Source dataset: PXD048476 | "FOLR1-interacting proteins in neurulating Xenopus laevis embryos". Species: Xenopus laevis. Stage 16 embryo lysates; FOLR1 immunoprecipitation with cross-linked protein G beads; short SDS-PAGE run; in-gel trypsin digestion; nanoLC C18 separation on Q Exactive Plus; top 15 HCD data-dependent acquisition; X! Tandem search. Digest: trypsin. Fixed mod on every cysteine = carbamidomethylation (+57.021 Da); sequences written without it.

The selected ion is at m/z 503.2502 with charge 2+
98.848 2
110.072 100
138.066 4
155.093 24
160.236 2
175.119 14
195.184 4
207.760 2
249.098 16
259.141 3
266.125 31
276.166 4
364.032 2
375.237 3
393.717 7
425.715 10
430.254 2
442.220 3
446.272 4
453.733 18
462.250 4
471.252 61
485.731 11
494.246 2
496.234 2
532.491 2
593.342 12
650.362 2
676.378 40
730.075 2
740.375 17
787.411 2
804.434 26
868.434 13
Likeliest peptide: HQM[+15.9949]FAVTR
Est. probability: 0.99
Theoretical neutral mass: 1004.4862 Da | Precursor error: -0.3 ppm | Observed mass: 1004.486 Da | Order not shown by the fragments: none
Annotated peaks: 110.072 Imm-H; 175.119 y(1); 249.098 b(2)-NH3; 259.141 y(2)-NH3; 266.125 b(2); 276.166 y(2); 375.237 y(3); 425.715 y(7)-H2O++; 446.272 y(4); 471.252 precursor-CH4SO++; 494.246 precursor-H2O++; 496.234 b(4)-CH4SO; 593.342 y(5); 676.378 y(6)-CH4SO; 740.375 y(6); 804.434 y(7)-CH4SO; 868.434 y(7)